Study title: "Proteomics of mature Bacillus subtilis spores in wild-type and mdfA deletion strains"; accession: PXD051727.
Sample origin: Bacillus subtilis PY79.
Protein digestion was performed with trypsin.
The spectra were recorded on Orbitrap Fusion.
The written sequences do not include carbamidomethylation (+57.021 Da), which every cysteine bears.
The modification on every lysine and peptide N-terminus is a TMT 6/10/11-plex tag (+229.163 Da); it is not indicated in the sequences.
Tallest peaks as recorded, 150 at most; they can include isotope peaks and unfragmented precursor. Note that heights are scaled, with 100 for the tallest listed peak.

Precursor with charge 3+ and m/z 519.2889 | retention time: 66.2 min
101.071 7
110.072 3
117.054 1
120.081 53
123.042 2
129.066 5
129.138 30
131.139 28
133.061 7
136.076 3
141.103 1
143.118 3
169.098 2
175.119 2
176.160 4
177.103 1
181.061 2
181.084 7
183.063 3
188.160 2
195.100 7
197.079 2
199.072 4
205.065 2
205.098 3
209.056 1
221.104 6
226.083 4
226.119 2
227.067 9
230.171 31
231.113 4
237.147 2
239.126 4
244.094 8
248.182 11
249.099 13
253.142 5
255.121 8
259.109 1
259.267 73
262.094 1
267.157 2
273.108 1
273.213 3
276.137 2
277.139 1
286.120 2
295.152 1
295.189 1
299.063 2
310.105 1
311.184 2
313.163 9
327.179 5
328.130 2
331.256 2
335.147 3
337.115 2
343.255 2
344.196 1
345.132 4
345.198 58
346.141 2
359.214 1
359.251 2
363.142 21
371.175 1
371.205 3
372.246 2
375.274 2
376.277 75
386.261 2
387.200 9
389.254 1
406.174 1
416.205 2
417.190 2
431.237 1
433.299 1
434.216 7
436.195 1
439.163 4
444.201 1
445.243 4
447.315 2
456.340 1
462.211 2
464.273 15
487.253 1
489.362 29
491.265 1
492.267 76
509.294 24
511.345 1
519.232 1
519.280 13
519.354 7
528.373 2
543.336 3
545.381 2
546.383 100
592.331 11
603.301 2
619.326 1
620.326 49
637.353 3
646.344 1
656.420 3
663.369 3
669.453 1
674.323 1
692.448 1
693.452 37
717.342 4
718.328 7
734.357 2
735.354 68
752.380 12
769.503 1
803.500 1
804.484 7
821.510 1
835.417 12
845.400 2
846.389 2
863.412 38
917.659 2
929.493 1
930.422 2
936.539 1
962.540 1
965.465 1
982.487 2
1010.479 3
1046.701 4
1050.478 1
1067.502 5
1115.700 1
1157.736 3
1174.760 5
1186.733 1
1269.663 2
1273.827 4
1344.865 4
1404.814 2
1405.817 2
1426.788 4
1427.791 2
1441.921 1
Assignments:
546.383  y3
492.267  b2
376.277  y1
735.354  b4
345.198  b1
120.081  imm. F
620.326  b3
863.412  b5
693.452  y4
230.171  intact tag
129.138  reporter
489.362  y2
131.139  reporter
464.273  a2
835.417  a5
592.331  a3
244.094  int(QD)
101.071  imm. Q
804.484  y5-NH3
718.328  b4-NH3
1067.502  b7
717.342  b4-H2O
1010.479  b6
205.098  int(FG)
846.389  b5-NH3
603.301  b3-NH3
528.373  y3-H2O
276.137  int(FQ)
982.487  a6
845.400  b5-H2O
359.251  y1-NH3
1050.478  b7-NH3
177.103  int(FG-CO)
821.510  y5
936.539  y6
Hits: {"N[+0.9840]FQDQFGLK": "99%"}
Modifications: deamidation on N1; Molecular formula: C66[13C]8H112N14[15N]2O20; Matched intensity: 63%; Bonds covered: 8 of 8; Protein's organism: Bacillus subtilis; Order not shown by the fragments: none